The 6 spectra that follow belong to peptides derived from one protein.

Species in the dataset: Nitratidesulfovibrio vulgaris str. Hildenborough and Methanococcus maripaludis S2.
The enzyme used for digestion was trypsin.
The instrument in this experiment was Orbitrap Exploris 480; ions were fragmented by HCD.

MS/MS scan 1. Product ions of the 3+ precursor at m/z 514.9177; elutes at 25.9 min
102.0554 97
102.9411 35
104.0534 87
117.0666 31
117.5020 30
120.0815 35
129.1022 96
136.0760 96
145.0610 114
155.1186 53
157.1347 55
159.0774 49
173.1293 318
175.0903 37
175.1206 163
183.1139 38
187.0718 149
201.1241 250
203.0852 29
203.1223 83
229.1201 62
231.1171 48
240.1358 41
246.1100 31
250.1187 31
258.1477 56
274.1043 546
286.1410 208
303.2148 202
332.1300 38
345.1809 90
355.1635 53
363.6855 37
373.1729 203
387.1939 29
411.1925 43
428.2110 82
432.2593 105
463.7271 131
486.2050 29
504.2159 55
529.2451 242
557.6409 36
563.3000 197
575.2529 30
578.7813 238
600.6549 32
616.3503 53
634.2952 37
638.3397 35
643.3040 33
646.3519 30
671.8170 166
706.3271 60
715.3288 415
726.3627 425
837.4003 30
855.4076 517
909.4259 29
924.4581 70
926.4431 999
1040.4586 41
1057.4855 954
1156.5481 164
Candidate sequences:
1) ISGEVMAEYMEKR [0.99]
Peaks accounted for:
imm E 102.06
imm M 104.05
internal-SG-CO 117.07
imm Y 136.08
internal-SG 145.06
internal-GE-CO 159.08
a2 173.13
internal-MA-CO 175.09
y1 175.12
b2-H2O 183.11
internal-GE 187.07
b2 201.12
internal-MA 203.09
internal-VM-CO 203.12
internal-EV 229.12
internal-VM 231.12
b3-H2O 240.14
b3 258.15
internal-SGE 274.10
internal-GEV 286.14
y2 303.21
internal-MAE 332.13
y5++ 363.69
internal-SGEV 373.17
b4 387.19
y6++ 428.21
y3 432.26
y7++ 463.73
y8++ 529.25
y4 563.30
y9++ 578.78
y10-H2O++ 634.30
y10++ 643.30
y11++ 671.82
y12-H2O++ 706.33
y12++ 715.33
y5 726.36
y6-H2O 837.40
y6 855.41
y7-NH3 909.43
y7 926.44
y8-NH3 1040.46
y8 1057.49
y9 1156.55

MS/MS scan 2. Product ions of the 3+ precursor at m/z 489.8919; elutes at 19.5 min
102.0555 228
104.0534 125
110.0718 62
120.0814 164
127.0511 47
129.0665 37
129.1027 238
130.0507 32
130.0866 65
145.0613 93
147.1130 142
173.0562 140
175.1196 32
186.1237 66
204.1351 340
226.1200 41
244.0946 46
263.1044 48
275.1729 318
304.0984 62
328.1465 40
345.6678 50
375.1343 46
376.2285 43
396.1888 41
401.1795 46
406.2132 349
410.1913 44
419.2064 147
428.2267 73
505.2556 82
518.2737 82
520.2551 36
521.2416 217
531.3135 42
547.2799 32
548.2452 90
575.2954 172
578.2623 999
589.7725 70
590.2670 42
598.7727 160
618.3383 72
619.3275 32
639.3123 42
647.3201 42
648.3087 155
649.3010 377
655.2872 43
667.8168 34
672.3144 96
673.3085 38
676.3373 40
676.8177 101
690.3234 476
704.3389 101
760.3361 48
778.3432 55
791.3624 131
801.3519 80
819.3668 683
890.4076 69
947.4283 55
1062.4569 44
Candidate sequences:
1) DGVRFDEAGDMAGK [0.99]
Peaks accounted for:
imm E 102.06
imm M 104.05
imm F 120.08
internal-AG 129.07
y1-H2O 129.10
y1-NH3 130.09
a2 145.06
y1 147.11
b2 173.06
y2-H2O 186.12
y2 204.14
internal-AGD 244.09
internal-FD 263.10
y3 275.17
internal-GDM 304.10
b6++ 345.67
internal-AGDM 375.13
b7-H2O++ 401.18
y4 406.21
b7++ 410.19
internal-RFD 419.21
b4 428.23
internal-VRFD 518.27
y5 521.24
internal-RFDE 548.25
b5 575.30
y6 578.26
y11-H2O++ 589.77
y11-NH3++ 590.27
y11++ 598.77
y12++ 648.31
y7 649.30
y13-H2O++ 667.82
b6-H2O 672.31
y13++ 676.82
b6 690.32
y8-H2O 760.34
y8 778.34
b7-H2O 801.35
b7 819.37
b8 890.41
b9 947.43
b10 1062.46

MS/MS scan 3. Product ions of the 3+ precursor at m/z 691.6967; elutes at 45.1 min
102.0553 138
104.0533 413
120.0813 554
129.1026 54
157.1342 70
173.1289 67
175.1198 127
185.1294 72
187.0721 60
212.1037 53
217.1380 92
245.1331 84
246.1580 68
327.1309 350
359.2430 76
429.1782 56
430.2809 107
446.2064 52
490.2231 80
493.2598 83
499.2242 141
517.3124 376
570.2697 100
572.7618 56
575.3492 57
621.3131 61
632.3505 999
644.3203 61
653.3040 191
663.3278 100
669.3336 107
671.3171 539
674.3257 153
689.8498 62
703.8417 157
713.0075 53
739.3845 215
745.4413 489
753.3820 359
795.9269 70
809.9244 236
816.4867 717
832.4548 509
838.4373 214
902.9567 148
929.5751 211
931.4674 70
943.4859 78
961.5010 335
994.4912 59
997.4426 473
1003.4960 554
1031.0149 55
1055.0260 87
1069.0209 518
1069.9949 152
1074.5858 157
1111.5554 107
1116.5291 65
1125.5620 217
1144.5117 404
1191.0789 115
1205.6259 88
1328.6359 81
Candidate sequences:
1) HGIDFTPNDFIAIGTDVLK [0.99]
Peaks accounted for:
imm F 120.08
y1-H2O 129.10
internal-IA-CO 157.13
internal-IA 185.13
b4++ 212.10
internal-PND 327.13
b9-H2O++ 490.22
b9++ 499.22
b5 570.27
b10++ 572.76
y5 575.35
b6-H2O 653.30
b6 671.32
y7 745.44
y8 816.49
y9 929.58
b9 997.44
b10 1144.51
b12 1328.64
Probable second peptide in the scan: ASRPFDKERDGFVLGEGSGMLMLESLDSALAR [z=5] - y1 175.12, y2 246.16, y3 359.24, y4 430.28, y5 517.31, b6 674.33, y8 832.45, b8 931.47, y9 961.50, y10 1074.59, y11 1205.63

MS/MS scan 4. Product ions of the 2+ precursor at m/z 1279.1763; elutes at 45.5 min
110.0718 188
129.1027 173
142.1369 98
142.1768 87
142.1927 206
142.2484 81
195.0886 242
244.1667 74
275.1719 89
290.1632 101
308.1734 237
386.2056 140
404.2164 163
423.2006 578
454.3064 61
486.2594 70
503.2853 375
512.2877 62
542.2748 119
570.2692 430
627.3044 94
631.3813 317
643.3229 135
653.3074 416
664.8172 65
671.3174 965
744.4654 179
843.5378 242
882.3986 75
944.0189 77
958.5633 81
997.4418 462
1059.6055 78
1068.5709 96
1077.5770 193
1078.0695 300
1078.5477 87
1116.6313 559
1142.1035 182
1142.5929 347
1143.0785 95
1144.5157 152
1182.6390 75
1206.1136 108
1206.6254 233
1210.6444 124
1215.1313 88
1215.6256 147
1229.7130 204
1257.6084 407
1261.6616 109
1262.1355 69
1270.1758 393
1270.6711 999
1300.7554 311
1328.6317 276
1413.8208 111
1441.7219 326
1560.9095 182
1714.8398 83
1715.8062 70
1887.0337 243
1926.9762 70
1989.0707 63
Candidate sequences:
1) HGIDFTPNDFIAIGTDVLKVEQK [0.99]
Peaks accounted for:
imm H 110.07
y1-H2O 129.10
b2 195.09
y2 275.17
b3-H2O 290.16
b3 308.17
y3-H2O 386.21
y3 404.22
b4 423.20
y4-NH3 486.26
y4 503.29
a5 542.27
b5 570.27
y5 631.38
a6 643.32
b6-H2O 653.31
b12++ 664.82
b6 671.32
y6 744.47
y7 843.54
y17++ 944.02
y8 958.56
b9 997.44
y9 1059.61
b20-H2O++ 1068.57
b20++ 1077.58
b20++ isotope 1078.07
y10 1116.63
b21++ 1142.10
b10 1144.52
b22++ 1206.11
b22++ isotope 1206.63
y22++ 1210.64
y11 1229.71
b11 1257.61
precursor-H2O++ 1270.18
precursor-NH3++ 1270.67
y12 1300.76
b12 1328.63
b13 1441.72
y14 1560.91
y17 1887.03
b18 1926.98

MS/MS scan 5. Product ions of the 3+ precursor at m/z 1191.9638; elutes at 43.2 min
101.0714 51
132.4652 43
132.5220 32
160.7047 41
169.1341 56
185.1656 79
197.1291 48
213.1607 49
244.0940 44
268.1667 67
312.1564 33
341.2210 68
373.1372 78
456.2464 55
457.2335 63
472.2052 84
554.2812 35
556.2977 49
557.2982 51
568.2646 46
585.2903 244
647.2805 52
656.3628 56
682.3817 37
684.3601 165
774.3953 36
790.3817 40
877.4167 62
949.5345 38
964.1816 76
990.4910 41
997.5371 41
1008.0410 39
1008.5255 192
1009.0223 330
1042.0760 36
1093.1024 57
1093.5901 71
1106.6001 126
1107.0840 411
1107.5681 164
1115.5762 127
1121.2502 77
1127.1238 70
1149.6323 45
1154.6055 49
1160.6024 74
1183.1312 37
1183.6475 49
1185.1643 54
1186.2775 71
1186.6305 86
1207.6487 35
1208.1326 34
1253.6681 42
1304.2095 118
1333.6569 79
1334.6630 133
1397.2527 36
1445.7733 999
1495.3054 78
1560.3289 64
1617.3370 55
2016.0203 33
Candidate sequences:
1) LVQDEVPADTHALSAENRIVAAIGLLSGTGAANSGR [0.99]
Peaks accounted for:
imm Q 101.07
internal-VP-CO 169.13
a2 185.17
internal-VP 197.13
b2 213.16
internal-QD 244.09
internal-VPA 268.17
b3 341.22
internal-QDE 373.14
b4 456.25
internal-VQDE 472.21
a5 557.30
b5-NH3 568.26
b5 585.29
a6 656.36
b6 684.36
b15++ 774.40
y9 790.38
y10 877.42
y20++ 949.53
y11 990.49
y23++ 1093.10
b21-NH3++ 1107.08
b21++ 1115.58
y34+++ 1121.25
y24++ 1149.63
y13 1160.60
y25++ 1185.16
precursor-NH3+++ 1186.28
b23++ 1207.65
y26++ 1253.67
y27++ 1304.21
y29++ 1397.25
y30++ 1445.77
y31++ 1495.31
y33++ 1617.34

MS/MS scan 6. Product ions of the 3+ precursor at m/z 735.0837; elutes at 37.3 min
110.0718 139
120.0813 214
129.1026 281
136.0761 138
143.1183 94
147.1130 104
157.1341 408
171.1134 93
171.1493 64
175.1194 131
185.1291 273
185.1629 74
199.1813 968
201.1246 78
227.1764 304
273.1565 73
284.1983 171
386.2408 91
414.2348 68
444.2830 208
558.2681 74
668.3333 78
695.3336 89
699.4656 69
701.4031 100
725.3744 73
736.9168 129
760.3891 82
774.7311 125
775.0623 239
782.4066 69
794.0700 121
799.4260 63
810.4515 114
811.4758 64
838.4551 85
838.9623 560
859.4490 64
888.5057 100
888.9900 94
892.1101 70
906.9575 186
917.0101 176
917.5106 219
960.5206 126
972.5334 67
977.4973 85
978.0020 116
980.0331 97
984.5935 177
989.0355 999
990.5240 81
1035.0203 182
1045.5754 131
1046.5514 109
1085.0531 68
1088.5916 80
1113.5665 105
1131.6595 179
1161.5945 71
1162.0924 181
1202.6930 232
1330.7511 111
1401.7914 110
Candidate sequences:
1) IIGSGVGFAAQAFGIDRVPTVK [0.99]
Peaks accounted for:
imm F 120.08
y1-H2O 129.10
internal-IG-CO 143.12
y1 147.11
internal-IG 171.11
a2 199.18
internal-TV 201.12
b2 227.18
b3 284.20
y4 444.28
y13++ 701.40
y14++ 736.92
y15++ 810.45
y16++ 838.96
y17++ 888.51
y18++ 917.01
y18++ isotope 917.51
y19++ 960.52
y20-H2O++ 980.03
y9 984.59
y20++ 989.04
y21++ 1045.58
y10 1131.66
y11 1202.69
y12 1330.75
y13 1401.79

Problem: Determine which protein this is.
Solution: Aldehyde:ferredoxin oxidoreductase, tungsten-containing (aor, Q72CV4, Nitratidesulfovibrio vulgaris).

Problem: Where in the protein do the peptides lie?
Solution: LVQDEVPADTHALSAENRIVAAIGLLSGTGAANSGR (34-69), DGVRFDEAGDMAGK (123-136), ISGEVMAEYMEKR (274-286), IIGSGVGFAAQAFGIDRVPTVK (393-414), HGIDFTPNDFIAIGTDVLK (512-530), HGIDFTPNDFIAIGTDVLKVEQK (512-534).

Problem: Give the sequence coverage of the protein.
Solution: Of the 576 residues in the protein, the peptides cover 108, or 19%.